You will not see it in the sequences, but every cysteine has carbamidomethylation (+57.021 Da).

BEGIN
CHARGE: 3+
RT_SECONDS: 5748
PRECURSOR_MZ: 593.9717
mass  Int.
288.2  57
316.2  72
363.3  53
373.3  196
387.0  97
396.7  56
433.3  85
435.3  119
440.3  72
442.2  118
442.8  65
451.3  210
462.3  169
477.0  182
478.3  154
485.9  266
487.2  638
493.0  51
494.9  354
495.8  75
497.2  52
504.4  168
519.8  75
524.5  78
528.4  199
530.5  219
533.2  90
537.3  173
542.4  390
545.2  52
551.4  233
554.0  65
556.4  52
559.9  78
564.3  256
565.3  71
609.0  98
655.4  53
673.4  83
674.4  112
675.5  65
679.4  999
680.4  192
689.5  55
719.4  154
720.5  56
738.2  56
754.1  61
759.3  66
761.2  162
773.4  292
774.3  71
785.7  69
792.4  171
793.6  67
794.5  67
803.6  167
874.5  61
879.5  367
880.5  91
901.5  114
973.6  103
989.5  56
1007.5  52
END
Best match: SSVRDEVQSLDEFLR, 0.90
Modified residues: none; Elemental formula: C75H122N22O28; Error: +7.5 ppm; Matched intensity: 57%; Bonds covered: 9 of 14; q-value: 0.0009; Precursor neutral mass: 1778.893 Da
Fragment matches:
  679.4 y5
  542.4 b10-H2O++
  879.5 y7
  494.9 b9++
  773.4 b7
  485.9 b9-H2O++
  564.3 y4
  551.4 b10++
  451.3 b8++
  680.4 y5 iso1
  792.4 y6
  504.4 y8++
  803.6 y13++ or b14++
  435.3 y3
  901.5 b8
  674.4 b6
  609.0 b11++
  880.5 y7 iso1
  673.4 b12++
  440.3 y7++
  565.3 y4 iso1
  774.3 b7 iso1
  793.6 y6 iso1
  554.0 y9++
  754.1 y12++
  288.2 y2
  989.5 y8-H2O
  396.7 y6++
  1007.5 y8

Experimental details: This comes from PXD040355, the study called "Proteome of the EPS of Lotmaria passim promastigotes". Late-log promastigotes were incubated 16 h in serum-free BHT. The supernatant was filtered and ultracentrifuged at 100,000 x g. The pellet was concentrated by short SDS-PAGE, in-gel trypsin digested, desalted on C18, and analysed by reversed-phase LC-MS/MS on an LTQ Orbitrap Velos. The proteins underwent trypsin digestion. Spectra were recorded on LTQ Orbitrap Velos using CID fragmentation. Fragment masses are of low resolution, good to about 0.5 m/z.